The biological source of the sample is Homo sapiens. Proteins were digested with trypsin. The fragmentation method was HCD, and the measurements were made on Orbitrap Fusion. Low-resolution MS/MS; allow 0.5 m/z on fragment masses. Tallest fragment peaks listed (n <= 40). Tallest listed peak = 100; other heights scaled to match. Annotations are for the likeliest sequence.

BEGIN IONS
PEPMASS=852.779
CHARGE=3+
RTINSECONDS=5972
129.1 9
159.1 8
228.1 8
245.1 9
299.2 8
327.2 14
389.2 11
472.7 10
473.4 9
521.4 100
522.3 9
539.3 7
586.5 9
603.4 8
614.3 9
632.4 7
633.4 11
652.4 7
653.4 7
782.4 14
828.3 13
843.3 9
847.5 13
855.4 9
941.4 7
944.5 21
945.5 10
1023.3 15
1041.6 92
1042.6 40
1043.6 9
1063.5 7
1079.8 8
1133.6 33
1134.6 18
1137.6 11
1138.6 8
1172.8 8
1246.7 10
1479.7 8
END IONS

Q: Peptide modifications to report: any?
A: Yes (acetylation on the N-terminus).

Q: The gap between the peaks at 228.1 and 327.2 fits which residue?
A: The gap amounts to 99.1; the matching residue is valine (V) at residue mass 99.1.

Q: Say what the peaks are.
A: 129.1 y1-H2O+, 228.1 b2+, 299.2 a3+, 327.2 b3+, 389.2 y3+, 472.7 y9++, 521.4 y10++, 614.3 b6+, 632.4 y5+, 847.5 y8+, 855.4 b8+ or b16++, 944.5 y9+, 945.5 y9+ M+1, 1041.6 y10+, 1042.6 y10+ M+1, 1133.6 b10+, 1134.6 b10+ M+1, 1246.7 b11+

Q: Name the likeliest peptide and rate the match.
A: [Acetyl]-ANVADTKLYDILGVPPGASENELK
Certainty: 99%

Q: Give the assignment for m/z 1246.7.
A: The ion observed at m/z 1246.7 is b11+. It represents the first 11 residues (ANVADTKLYDI), charge 1+.

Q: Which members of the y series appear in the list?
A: y3, y5, y8, y9 and y10.

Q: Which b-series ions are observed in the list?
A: b2, b3, b6, b10 and b11.

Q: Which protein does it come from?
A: DnaJ homolog subfamily A member 2 (DNAJA2, O60884), residues 2 to 25.